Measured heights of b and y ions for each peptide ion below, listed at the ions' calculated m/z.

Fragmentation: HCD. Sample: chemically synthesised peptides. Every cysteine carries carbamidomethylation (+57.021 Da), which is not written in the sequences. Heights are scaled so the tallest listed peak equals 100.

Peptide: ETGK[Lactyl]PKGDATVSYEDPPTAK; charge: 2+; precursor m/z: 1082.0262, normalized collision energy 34
147.113 = 2 = y1+
218.150 = 3 = y2+
319.198 = 3 = y3+
416.250 = 12 = y4+
513.303 = 100 = y5+
628.330 = 1 = y6+
713.383 = 3 = b6+
874.405 = 1 = b16++
885.431 = 2 = b8+
920.436 = 2 = y8+
1007.468 = 3 = y9+
1057.516 = 1 = b10+
1156.584 = 3 = b11+
1207.584 = 2 = y11+
1278.621 = 2 = y12+
1450.670 = 2 = y14+
1650.749 = 5 = b15+
1747.802 = 3 = b16+

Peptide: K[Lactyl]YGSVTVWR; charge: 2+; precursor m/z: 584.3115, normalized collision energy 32
175.119 = 40 = y1+
361.198 = 8 = y2+
364.187 = 11 = b2+
421.208 = 10 = b3+
460.267 = 3 = y3+
484.253 = 4 = y8++
508.240 = 2 = b4+
561.314 = 13 = y4+
607.309 = 3 = b5+
660.383 = 6 = y5+
708.356 = 1 = b6+
747.415 = 9 = y6+
804.436 = 100 = y7+
967.500 = 52 = y8+

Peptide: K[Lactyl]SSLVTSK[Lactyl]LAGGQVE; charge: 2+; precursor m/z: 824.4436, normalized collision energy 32
148.060 = 35 = y1+
247.129 = 100 = y2+
288.155 = 45 = b2+
375.187 = 37 = y3+
437.237 = 1 = y8++
488.271 = 44 = b4+
489.230 = 17 = y5+
544.814 = 16 = b9++
560.267 = 27 = y6+
580.332 = 4 = b10++
587.340 = 28 = b5+
608.843 = 1 = b11++
637.354 = 3 = y12++
673.352 = 19 = y7+
688.388 = 19 = b6+
724.386 = 2 = y14++
775.420 = 8 = b7+
873.468 = 8 = y8+
960.500 = 2 = y9+
975.536 = 22 = b8+
1061.547 = 1 = y10+
1159.657 = 6 = b10+
1216.678 = 1 = b11+
1273.700 = 1 = y12+
1401.758 = 4 = b13+
1447.764 = 1 = y14+

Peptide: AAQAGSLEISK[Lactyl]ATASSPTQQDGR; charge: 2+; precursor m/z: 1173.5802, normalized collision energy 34
175.119 = 60 = y1+
232.140 = 100 = y2+
801.385 = 63 = y7+
888.417 = 52 = y8+
1046.486 = 42 = y10+
1218.571 = 65 = y12+
1505.719 = 100 = y14+
1618.803 = 60 = y15+

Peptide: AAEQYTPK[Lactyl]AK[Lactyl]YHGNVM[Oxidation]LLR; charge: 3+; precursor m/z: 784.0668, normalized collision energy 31
143.081 = 46 = b2+
175.119 = 47 = y1+
272.124 = 19 = b3+
288.203 = 7 = y2+
400.183 = 13 = b4+
401.287 = 5 = y3+
478.261 = 7 = y8++
548.323 = 1 = y4+
559.792 = 1 = y9++
647.391 = 2 = y5+
659.850 = 1 = y10++
664.294 = 2 = b6+
695.369 = 15 = y11++
761.346 = 3 = b7+
761.434 = 6 = y6+
766.873 = 4 = b12++
795.427 = 6 = y12++
818.455 = 17 = y7+
843.953 = 100 = y13++
894.477 = 52 = y14++
955.514 = 17 = y8+
976.009 = 26 = y15++
1040.038 = 1 = y16++
1104.560 = 1 = y17++
1118.578 = 11 = y9+
1232.616 = 1 = b10+
1318.694 = 6 = y10+
1389.731 = 3 = y11+
1686.900 = 2 = y13+